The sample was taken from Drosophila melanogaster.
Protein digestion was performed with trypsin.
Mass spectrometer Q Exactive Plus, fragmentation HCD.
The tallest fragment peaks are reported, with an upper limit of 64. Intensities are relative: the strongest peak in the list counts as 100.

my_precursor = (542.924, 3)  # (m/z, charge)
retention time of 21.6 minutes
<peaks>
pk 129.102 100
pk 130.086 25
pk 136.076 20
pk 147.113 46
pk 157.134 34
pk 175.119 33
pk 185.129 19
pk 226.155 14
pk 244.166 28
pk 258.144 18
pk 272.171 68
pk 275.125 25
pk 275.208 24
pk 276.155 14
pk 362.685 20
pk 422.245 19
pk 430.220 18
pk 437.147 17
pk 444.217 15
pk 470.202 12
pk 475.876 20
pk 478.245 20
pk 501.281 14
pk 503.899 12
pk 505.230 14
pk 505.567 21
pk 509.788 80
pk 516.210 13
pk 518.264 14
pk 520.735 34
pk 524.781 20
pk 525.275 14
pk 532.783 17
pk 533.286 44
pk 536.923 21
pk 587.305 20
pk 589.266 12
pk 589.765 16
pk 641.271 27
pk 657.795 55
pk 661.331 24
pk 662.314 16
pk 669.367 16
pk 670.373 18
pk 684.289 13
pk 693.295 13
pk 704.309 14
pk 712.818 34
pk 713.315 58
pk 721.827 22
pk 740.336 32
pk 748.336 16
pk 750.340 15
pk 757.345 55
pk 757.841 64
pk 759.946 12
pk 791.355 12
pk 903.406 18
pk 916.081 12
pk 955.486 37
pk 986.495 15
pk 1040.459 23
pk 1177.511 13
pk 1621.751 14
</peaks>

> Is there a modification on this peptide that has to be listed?
Yes, report N-ethylmaleimide on C9.

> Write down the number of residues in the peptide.
Residue count: 12.

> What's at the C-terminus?
Lysine [K].

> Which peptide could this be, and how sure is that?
{"LAQHHHYVC(nem)HEK": 0.99}

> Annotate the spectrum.
147.11 y(1)
276.16 y(2)
641.27 y(4)
740.34 y(5)
903.41 y(6)
1040.46 y(7)
520.74 y(7)++
1177.51 y(8)
589.27 y(8)++
657.80 y(9)++
721.83 y(10)++
757.35 y(11)++
505.23 y(11)+++
185.13 b(2)
587.31 b(5)
362.69 b(6)++
444.22 b(7)++
986.50 b(8)
129.10 y(1)-H2O
130.09 y(1)-NH3
258.14 y(2)-H2O
712.82 y(10)-H2O++
713.32 y(10)-NH3++
748.34 y(11)-H2O++
157.13 a(2)
536.92 p-H2O+++
275.13 internal HH
136.08 Imm-Y
505.57 y(11)+++ iso1
589.77 y(8)++ iso1
757.84 y(11)++ iso1